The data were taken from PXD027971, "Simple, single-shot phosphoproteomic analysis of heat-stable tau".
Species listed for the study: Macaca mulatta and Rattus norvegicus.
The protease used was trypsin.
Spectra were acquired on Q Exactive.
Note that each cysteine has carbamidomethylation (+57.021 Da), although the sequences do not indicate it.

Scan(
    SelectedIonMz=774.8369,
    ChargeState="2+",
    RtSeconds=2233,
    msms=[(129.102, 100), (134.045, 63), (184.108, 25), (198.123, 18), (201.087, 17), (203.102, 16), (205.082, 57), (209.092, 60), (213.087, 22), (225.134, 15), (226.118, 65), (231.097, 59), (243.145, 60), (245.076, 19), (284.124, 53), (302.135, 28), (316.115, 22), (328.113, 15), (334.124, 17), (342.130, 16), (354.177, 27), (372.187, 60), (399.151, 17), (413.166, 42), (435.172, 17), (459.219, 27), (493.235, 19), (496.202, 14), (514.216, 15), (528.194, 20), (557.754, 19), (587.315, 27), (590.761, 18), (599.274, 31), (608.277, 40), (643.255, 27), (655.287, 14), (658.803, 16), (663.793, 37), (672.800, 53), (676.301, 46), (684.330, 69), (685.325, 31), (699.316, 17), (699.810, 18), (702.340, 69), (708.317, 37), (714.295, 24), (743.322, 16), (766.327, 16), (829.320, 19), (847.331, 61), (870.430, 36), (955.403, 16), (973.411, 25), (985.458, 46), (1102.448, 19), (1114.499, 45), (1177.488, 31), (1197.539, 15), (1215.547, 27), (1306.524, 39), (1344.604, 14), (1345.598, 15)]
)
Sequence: NKESKDPADETEAD
Estimated confidence: firm, 99%
Not ruled out: nothing close
Mods: none
Theoretical neutral mass: 1547.6587 Da
Matched intensity: 74%
Cleavages seen: 11 of 13
Neutral mass: 1547.659 Da
Order taken from the database: N1-K2, P7-A8
Annotation: b6-H2O 684.33 | b6 702.34 | b2-NH3 226.12 | y1 134.05 | y8 847.33 | b2 243.15 | b3 372.19 | int. ET 231.10 | y2 205.08 | b12++ 672.80 | int. DPA 284.12 | b9 985.46 | b10 1114.50 | int. PADE 413.17 | b11++ 608.28 | y12 1306.52 | b12-H2O++ 663.79 | b13++ 708.32 | b8 870.43 | b11-H2O++ 599.27 | y11 1177.49 | int. TEA 302.14 | b11 1215.55 | b4 459.22 | b3-H2O 354.18 | b5 587.32 | int. PADETE 643.26 | y3-H2O 316.12 | int. DP 213.09 | b10++ 557.75 | int. DE 245.08 | y8-H2O 829.32 | b9++ 493.24 | b13-NH3++ 699.81 | int. DPAD 399.15 | y3 334.12 | int. EA 201.09 | y4 435.17 | b13-H2O++ 699.32 | prec-NH3++ 766.33 | int. ET-CO 203.10 | b2-H2O 225.13 | int. PADET 514.22 | b11-H2O 1197.54